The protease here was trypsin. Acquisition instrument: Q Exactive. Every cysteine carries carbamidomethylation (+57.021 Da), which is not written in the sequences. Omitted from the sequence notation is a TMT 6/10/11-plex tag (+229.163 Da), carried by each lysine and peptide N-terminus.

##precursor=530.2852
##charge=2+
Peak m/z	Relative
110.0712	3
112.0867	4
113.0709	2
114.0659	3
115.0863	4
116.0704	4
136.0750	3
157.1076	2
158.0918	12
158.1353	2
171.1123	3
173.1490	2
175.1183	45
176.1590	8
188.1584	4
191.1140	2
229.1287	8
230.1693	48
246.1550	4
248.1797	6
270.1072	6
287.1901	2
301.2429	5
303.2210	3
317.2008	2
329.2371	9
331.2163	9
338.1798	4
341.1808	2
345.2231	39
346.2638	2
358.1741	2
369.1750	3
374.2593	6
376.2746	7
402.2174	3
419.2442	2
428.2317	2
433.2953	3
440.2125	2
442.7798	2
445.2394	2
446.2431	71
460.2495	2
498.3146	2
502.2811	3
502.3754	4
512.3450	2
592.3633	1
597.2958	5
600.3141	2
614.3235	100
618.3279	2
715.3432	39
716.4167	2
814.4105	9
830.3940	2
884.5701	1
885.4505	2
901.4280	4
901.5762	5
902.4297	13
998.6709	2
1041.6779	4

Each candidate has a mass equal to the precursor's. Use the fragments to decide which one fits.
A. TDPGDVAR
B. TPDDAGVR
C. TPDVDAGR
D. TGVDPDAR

Answer: A
Matches (b and y ions) = 11 for A, 3 for B, 3 for C and 5 for D.

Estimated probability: 99%
Peak assignments:
175.1183  y1
246.1550  y2
345.2231  y3
460.2495  y4
614.3235  y6
331.2163  b1
446.2431  b2
600.3141  b4
715.3432  b5
814.4105  b6
885.4505  b7
157.1076  y1-H2O
158.0918  y1-NH3
229.1287  y2-NH3
597.2958  y6-NH3
428.2317  b2-H2O
303.2210  a1
171.1123  internal VA
270.1072  internal DPG
369.1750  internal PGDV
440.2125  internal PGDVA
112.0867  immonium R-NH3
230.1693  tag ion